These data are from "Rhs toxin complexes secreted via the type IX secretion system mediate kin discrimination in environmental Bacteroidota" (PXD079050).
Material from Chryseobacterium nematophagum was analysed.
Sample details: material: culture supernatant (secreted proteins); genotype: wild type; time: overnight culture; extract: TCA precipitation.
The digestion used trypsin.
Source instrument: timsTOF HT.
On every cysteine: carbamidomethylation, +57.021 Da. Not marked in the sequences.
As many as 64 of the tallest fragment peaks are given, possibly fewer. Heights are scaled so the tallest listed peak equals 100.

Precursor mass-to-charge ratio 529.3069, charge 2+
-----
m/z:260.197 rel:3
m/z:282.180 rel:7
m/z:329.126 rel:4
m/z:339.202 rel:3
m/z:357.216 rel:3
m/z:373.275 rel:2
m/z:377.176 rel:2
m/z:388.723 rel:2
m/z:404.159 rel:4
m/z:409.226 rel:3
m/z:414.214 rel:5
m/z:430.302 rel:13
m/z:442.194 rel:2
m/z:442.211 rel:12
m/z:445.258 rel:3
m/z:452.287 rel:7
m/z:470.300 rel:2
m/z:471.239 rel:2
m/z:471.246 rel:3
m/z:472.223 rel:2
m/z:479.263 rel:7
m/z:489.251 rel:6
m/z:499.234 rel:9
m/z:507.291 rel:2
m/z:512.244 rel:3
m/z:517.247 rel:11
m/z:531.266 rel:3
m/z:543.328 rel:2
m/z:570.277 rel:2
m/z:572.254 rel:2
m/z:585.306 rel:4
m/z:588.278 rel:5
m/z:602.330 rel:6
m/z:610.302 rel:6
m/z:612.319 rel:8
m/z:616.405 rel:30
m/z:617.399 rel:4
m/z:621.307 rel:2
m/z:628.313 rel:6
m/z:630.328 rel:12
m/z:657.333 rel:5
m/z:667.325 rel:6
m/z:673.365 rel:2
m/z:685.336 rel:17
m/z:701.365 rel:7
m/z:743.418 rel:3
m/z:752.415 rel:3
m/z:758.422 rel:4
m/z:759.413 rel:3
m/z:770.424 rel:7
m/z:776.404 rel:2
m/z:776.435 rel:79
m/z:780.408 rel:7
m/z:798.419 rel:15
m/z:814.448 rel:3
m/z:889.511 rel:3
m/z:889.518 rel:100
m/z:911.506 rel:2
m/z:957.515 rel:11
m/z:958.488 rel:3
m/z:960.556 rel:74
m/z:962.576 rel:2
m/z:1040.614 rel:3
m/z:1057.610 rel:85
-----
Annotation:
y8: 889.518
p: 1057.610
y7: 776.435
y9: 960.556
y6: 616.405
b7: 685.336
b8: 798.419
y4: 430.302
b4: 442.211
b8-H2O: 780.408
b3: 282.180
a8: 770.424
b6-H2O: 610.302
b7-H2O: 667.325
b6: 628.313
int CSVG: 404.159
y7-H2O: 758.422
y7-NH3: 759.413
y2: 260.197
y8++: 445.258
int SVGL: 357.216
y7++: 388.723
y3: 373.275
b9: 911.506
Putative peptide: PALCSVGLIK (prob. 99%)
Formula: C47H84N12O13S
Monoisotopic mass: 1056.6002 Da
Mass error: -0.9 ppm
Share of listed intensity explained: 74%
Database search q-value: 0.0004